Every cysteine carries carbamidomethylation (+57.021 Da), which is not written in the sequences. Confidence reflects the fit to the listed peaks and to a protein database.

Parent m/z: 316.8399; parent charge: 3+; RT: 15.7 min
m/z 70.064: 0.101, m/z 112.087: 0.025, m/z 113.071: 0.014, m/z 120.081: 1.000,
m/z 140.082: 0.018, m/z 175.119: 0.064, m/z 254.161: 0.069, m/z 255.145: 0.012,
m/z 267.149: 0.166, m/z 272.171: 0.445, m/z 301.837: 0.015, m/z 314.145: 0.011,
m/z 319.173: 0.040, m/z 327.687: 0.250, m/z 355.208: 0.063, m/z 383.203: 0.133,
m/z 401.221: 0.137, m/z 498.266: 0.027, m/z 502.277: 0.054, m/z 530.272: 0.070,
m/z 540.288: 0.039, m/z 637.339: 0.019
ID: FFPREPR - secure
PTMs: none | Formula: C45H65N13O10 | Precursor error: +0.1 ppm | Cleavages seen: 4 of 6 | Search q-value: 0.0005 | Protein match: Caffeine-induced death protein Cid2 (SMACR_03027, A0A8S8ZV24) | Species: Sordaria macrospora | Observed mass: 947.498 Da | Order not fixed by the main ion series: P3-R4
Ions assigned:
m/z 70.064: 0.101 imm P, m/z 112.087: 0.025 imm R-NH3, m/z 113.071: 0.014 ?, m/z 120.081: 1.000 imm F,
m/z 140.082: 0.018 ?, m/z 175.119: 0.064 y1, m/z 254.161: 0.069 y2-H2O, m/z 255.145: 0.012 y2-NH3,
m/z 267.149: 0.166 a2, m/z 272.171: 0.445 y2, m/z 301.837: 0.015 ?, m/z 314.145: 0.011 ?,
m/z 319.173: 0.040 y5-NH3(2+), m/z 327.687: 0.250 y5(2+), m/z 355.208: 0.063 ?, m/z 383.203: 0.133 y3-H2O,
m/z 401.221: 0.137 y3, m/z 498.266: 0.027 ?, m/z 502.277: 0.054 ?, m/z 530.272: 0.070 internal FPRE,
m/z 540.288: 0.039 y4-NH3, m/z 637.339: 0.019 y5-NH3

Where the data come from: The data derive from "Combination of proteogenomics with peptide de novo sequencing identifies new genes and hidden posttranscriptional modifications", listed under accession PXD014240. The sample was prepared from Sordaria macrospora. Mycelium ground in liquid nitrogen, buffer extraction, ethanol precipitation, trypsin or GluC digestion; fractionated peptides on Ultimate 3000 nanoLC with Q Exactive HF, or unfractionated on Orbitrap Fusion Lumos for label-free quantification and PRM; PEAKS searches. Proteins were subjected to digestion with trypsin.